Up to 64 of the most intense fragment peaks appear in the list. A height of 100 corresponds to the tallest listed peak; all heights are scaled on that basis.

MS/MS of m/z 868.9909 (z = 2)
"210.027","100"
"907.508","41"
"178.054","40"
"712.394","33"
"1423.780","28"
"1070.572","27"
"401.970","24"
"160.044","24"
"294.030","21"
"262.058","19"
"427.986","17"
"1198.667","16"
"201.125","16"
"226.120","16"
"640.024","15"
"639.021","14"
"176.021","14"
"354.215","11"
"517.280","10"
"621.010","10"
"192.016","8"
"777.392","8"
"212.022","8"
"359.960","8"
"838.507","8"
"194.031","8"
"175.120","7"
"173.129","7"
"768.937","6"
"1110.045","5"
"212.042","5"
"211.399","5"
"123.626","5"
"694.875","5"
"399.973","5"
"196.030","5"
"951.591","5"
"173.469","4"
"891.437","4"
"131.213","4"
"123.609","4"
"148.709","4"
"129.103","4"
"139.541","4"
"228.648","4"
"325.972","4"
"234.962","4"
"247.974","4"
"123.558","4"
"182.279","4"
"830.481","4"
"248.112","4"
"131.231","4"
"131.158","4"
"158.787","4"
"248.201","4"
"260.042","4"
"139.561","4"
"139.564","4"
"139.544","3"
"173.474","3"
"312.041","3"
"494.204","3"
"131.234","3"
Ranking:
* SLLPQKYPFIFIDR	fairly confident, 90%
Error: +0.6 ppm
Cleavages seen: 6 of 13
Protein's organism: Kuenenia stuttgartiensis
Observed mass: 1735.967 Da
Stretches of unproven order: S1-L2, P4-Q5, P8-D13
Assignments:
"210.027","100" "?"
"907.508","41" "y7"
"178.054","40" "?"
"712.394","33" "y11 2+"
"1423.780","28" "y11"
"1070.572","27" "y8"
"401.970","24" "?"
"160.044","24" "?"
"294.030","21" "?"
"262.058","19" "?"
"427.986","17" "?"
"1198.667","16" "y9"
"201.125","16" "b2"
"226.120","16" "?"
"640.024","15" "?"
"639.021","14" "?"
"176.021","14" "?"
"354.215","11" "PQK internal"
"517.280","10" "PQKY internal"
"621.010","10" "?"
"192.016","8" "?"
"777.392","8" "?"
"212.022","8" "?"
"359.960","8" "?"
"838.507","8" "?"
"194.031","8" "?"
"175.120","7" "y1"
"173.129","7" "a2"
"768.937","6" "y12 2+"
"1110.045","5" "?"
"212.042","5" "?"
"211.399","5" "?"
"123.626","5" "?"
"694.875","5" "?"
"399.973","5" "?"
"196.030","5" "?"
"951.591","5" "?"
"173.469","4" "?"
"891.437","4" "?"
"131.213","4" "?"
"123.609","4" "?"
"148.709","4" "?"
"129.103","4" "?"
"139.541","4" "?"
"228.648","4" "?"
"325.972","4" "?"
"234.962","4" "?"
"247.974","4" "?"
"123.558","4" "?"
"182.279","4" "?"
"830.481","4" "b7"
"248.112","4" "?"
"131.231","4" "?"
"131.158","4" "?"
"158.787","4" "?"
"248.201","4" "?"
"260.042","4" "?"
"139.561","4" "?"
"139.564","4" "?"
"139.544","3" "?"
"173.474","3" "?"
"312.041","3" "?"
"494.204","3" "?"
"131.234","3" "?"
Likely interfering peptide: KLLSPDIAIVTTPGGWISDKTESGINPGEGYVR/4 at m/z 868.46, with y7 = 777.392, b8 = 838.507, y8 = 891.437, b9 = 951.591

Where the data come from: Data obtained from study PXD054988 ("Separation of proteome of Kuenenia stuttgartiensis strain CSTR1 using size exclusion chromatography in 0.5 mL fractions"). The sample material stems from Candidatus Kuenenia stuttgartensis. French press lysis, SEC (Superdex 200, 100 mM ammonium bicarbonate), GAPDH internal standard, DTT/IAA, trypsin digestion, C18 desalting, nano-LC-MS/MS on Orbitrap Fusion, 60 min gradient. Sample conditions: run type: fraction series; strain: CSTR1; material: cell extract; extract: size exclusion fraction F18 (0.5 mL); fraction: F18. Digestion of the proteins employed trypsin. Fragmentation was carried out by HCD, with Orbitrap Fusion as the instrument.